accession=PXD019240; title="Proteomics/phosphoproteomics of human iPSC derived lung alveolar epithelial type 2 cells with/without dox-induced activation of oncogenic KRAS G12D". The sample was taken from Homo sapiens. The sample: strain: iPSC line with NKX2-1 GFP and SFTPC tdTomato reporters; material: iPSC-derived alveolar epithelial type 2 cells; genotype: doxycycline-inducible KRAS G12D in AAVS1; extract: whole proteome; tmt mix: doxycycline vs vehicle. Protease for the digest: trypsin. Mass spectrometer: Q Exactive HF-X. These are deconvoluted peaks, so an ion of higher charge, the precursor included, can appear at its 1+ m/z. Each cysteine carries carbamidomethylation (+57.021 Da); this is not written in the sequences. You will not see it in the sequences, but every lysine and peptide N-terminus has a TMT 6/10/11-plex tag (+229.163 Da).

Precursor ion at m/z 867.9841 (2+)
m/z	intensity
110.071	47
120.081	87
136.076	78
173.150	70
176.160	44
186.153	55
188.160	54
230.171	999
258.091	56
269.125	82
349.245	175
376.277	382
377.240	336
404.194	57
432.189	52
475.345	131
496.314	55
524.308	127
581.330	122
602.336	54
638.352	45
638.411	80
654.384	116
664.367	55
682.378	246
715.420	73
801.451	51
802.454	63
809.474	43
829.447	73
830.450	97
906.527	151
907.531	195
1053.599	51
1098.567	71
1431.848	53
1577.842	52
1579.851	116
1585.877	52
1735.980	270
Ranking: {"FFGTFPGNYVK": 0.99}
Modifications: only the fixed ones
Calculated monoisotopic mass: 1733.9547 Da
Error: -0.6 ppm
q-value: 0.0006
Protein match: Sorbin and SH3 domain-containing protein 2 (SORBS2, O94875)
Position in protein: 1088-1098
Species: Homo sapiens
Order not shown by the fragments: G7-N8
Fragment matches:
ion	m/z
imm. F	120.081
imm. Y	136.076
cleaved tag	230.171
internal PGN	269.125
a(1)	349.245
y(1)	376.277
b(1)	377.240
internal PGNY	432.189
y(2)	475.345
a(2)	496.314
b(2)	524.308
b(3)	581.330
y(3)	638.411
a(4)	654.384
b(4)-H2O	664.367
b(4)	682.378
a(5)	801.451
y(5)	809.474
b(5)	829.447
y(6)	906.527
y(7)	1053.599